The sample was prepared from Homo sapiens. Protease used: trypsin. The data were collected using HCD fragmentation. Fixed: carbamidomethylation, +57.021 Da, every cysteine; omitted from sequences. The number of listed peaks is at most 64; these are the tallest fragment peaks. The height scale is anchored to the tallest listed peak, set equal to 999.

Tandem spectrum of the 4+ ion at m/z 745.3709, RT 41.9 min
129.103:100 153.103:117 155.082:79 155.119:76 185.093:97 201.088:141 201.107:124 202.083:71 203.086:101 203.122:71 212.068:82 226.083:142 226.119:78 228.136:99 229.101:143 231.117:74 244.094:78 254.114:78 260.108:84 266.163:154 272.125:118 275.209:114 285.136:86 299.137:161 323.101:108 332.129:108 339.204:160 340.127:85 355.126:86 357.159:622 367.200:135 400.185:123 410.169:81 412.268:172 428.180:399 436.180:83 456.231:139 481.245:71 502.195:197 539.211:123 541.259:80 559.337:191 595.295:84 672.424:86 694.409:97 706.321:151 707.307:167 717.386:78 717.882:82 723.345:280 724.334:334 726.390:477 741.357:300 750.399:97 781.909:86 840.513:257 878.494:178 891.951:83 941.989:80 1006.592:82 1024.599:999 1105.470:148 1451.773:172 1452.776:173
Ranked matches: {"EAALNNQPMQVMAEPSNEPSPALFHKK": "90%"}
Modified residues: none; Theoretical neutral mass: 2977.4426 Da; Error: +4.0 ppm; Bonds covered: 11 of 26; Protein match: Histone-lysine N-methyltransferase SMYD1 (SMYD1, Q8NB12); Protein positions: 463-489; Organism: Homo sapiens; Observed mass: 2977.454 Da; Order taken from the database: E1-A2, L4-Q7, P8-V11, M12-E14, P15-E18, P19-S20, P21-A22
Fragment ions: 275.209 [y2]; 412.268 [y3]; 559.337 [y4]; 672.424 [y5]; 840.513 [y7]; 1024.599 [y9]; 1451.773 [y13]; 726.390 [y13 2+]; 891.951 [y16 2+]; 201.088 [b2]; 272.125 [b3]; 741.357 [b7]; 129.103 [y1-H2O]; 1006.592 [y9-H2O]; 717.386 [y13-H2O 2+]; 717.882 [y13-NH3 2+]; 781.909 [y14-H2O 2+]; 254.114 [b3-H2O]; 367.200 [b4-H2O]; 481.245 [b5-H2O]; 723.345 [b7-H2O]; 724.334 [b7-NH3]; 185.093 [PS internal]; 201.107 [PM-CO internal]; 202.083 [SN internal]; 203.086 [MA internal]; 203.122 [VM-CO internal]; 226.083 [NE-H2O internal]; 226.119 [QP internal]; 228.136 [LN internal]; 229.101 [PM internal]; 231.117 [VM internal]; 244.094 [NE internal]; 260.108 [MQ internal]; 266.163 [HK internal]; 285.136 [FH internal]; 299.137 [PSN internal]; 332.129 [MAE internal]; 357.159 [QPM internal]; 428.180 [EPSN internal]; 456.231 [PMQV internal]; 694.409 [PALFHK internal]; 1452.776 [y13 M+1]